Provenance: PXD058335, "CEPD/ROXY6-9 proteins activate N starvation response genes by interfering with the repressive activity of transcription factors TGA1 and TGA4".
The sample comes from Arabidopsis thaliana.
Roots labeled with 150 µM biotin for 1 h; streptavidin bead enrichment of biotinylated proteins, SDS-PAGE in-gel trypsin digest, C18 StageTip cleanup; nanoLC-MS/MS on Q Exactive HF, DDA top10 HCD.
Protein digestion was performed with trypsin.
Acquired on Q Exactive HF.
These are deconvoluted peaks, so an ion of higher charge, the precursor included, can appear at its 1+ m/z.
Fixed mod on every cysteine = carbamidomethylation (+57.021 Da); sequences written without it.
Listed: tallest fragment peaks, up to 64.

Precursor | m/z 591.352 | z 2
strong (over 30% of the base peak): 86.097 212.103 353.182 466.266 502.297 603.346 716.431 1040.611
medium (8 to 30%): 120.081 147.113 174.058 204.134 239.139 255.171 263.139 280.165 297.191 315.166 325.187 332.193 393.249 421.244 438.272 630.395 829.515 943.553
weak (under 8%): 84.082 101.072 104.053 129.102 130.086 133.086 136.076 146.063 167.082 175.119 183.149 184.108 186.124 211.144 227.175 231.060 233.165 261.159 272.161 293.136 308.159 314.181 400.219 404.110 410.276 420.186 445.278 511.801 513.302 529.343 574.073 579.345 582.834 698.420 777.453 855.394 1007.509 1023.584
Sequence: [Formyl]-LPNILTGLQGK, high, 90%
Chemical formula: C53H92N14O16 | Monoisotopic mass: 1180.6816 Da | Observed mass: 1180.689 Da | Order not fixed by the main ion series: none
Ions assigned:
716.431: y7
603.346: y6
353.182: b3
212.103: PN internal
86.097: Imm-L/I
502.297: y5
1040.611: y10
466.266: b4
325.187: a3
239.139: b2
829.515: y8
204.134: y2
438.272: a4
332.193: y3
943.553: y9
315.166: y3-NH3
147.113: y1
129.102: y1-H2O
314.181: y3-H2O
445.278: y4
184.108: PN-CO internal
1023.584: y10-NH3
400.219: TGLQ internal
698.420: y7-H2O
84.082: Imm-K-NH3
579.345: b5
101.072: Imm-Q
511.801: y10-H2O++
227.175: IL internal
272.161: LTG internal
130.086: y1-NH3
582.834: precursor-NH3++
211.144: a2
186.124: y2-H2O